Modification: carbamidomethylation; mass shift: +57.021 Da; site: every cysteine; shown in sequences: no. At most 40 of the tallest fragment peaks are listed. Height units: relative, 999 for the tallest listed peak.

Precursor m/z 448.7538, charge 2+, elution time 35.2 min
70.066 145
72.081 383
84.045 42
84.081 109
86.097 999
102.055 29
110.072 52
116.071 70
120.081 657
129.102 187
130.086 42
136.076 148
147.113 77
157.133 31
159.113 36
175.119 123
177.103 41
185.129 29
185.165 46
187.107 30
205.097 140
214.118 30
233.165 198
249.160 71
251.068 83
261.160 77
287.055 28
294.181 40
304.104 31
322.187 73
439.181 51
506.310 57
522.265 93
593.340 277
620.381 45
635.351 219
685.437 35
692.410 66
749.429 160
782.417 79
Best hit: FGVSFLAR
Confidence in the match: 99%
Monoisotopic mass: 895.4916 Da | Precursor mass error: +1.6 ppm | Backbone bonds with an ion: 5 of 7 | Neutral mass: 895.493 Da
Peak labels: [(175.12, "y1"), (506.31, "y4"), (593.34, "y5"), (692.41, "y6"), (749.43, "y7"), (205.10, "b2"), (177.10, "a2"), (157.13, "internal-LA-CO"), (159.11, "internal-VS-CO"), (185.13, "internal-LA"), (187.11, "internal-VS"), (233.17, "internal-FL-CO"), (261.16, "internal-FL"), (72.08, "V immonium"), (86.10, "L/I immonium"), (120.08, "F immonium")]

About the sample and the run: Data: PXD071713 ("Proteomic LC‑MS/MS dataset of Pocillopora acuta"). Source species: Pocillopora acuta. The study asks which coral proteins change at the onset of metamorphosis, from swimming planula to the metamorphosis-committed settler (stage 4). Pools of larvae from distinct brooding Pocillopora acuta parent colonies were sampled at both stages to consider maternal carry-over effects. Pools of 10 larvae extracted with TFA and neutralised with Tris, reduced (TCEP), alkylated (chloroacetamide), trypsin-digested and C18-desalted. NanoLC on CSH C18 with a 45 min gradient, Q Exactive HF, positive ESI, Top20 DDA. Sample conditions: material: whole larvae (pool of 10); time: planula larva. Protease: trypsin. Spectra were recorded on Q Exactive HF using HCD fragmentation.